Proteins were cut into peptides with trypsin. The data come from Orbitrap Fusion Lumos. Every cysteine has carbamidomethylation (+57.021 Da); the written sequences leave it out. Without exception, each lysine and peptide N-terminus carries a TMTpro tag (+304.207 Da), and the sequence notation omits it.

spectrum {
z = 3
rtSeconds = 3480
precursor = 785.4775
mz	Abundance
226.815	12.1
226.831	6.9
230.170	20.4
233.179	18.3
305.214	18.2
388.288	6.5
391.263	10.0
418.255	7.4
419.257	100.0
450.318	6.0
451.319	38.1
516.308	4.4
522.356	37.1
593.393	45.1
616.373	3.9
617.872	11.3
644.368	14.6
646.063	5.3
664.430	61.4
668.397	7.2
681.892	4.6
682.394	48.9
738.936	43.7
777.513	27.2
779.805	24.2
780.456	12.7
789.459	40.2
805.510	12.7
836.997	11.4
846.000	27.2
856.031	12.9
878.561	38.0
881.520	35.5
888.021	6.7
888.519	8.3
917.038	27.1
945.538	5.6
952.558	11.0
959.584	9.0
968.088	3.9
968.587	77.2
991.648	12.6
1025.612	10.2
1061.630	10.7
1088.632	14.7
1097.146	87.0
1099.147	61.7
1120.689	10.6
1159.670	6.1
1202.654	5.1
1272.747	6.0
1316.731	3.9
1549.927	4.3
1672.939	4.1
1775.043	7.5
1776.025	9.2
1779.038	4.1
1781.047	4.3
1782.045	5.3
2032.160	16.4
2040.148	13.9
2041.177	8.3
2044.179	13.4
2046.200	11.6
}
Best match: NPQTGKEITIAAAK
ID confidence: 0.99
Calculated monoisotopic mass: 2353.4151 Da | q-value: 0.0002 | Measured neutral mass: 2353.411 Da | Residues whose order the peaks leave open: G5-K6
Fragment matches: 451.319 y1, 522.356 y2, 593.393 y3, 664.430 y4, 777.513 y5, 878.561 y6, 991.648 y7, 1120.689 y8, 805.510 y10^2, 856.031 y11^2, 968.587 y13^2, 646.063 y13^3, 419.257 b1, 516.308 b2, 644.368 b3, 617.872 b6^2, 682.394 b7^2, 738.936 b8^2, 789.459 b9^2, 846.000 b10^2, 881.520 b11^2, 917.038 b12^2, 952.558 b13^2, 959.584 y13-H2O^2, 780.456 b9-H2O^2, 836.997 b10-H2O^2, 391.263 a1, 616.373 a3, 779.805 parent-NH3^3, 305.214 whole tag